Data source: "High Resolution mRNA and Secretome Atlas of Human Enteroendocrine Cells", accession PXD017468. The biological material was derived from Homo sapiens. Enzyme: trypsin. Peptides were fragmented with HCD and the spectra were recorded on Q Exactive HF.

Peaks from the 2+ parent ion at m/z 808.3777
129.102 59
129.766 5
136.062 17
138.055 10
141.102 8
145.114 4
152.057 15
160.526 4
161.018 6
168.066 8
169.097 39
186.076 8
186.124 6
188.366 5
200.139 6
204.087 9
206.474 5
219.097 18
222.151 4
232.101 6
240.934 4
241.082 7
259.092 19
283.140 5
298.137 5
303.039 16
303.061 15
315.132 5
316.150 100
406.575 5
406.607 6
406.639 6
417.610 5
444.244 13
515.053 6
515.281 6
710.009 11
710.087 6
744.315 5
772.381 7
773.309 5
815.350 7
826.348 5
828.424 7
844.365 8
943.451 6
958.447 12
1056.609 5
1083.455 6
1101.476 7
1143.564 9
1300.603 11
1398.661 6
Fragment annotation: y2 at 219.097, y3 at 316.150, y4 at 444.244, y5 at 515.281, y8 at 772.381, y10 at 958.447, y12 at 1143.564, b2 at 259.092, b8 at 844.365, b11 at 1101.476, b13 at 1300.603, y3-H2O at 298.137, b2-H2O at 241.082, b11-H2O at 1083.455, int ADGA at 315.132
Potential peptides:
* EEVDGKADGAEAKPAE (99%)
Elemental formula: C66H106N18O29; Theoretical neutral mass: 1614.7373 Da; Mass error: +2.2 ppm; Matched intensity: 40%; Cleavages seen: 8 of 15; Source protein: Myosin-9 (MYH9, P35579); Location: 1945-1960; Organism: Homo sapiens; Specificity: one end was not made by the enzyme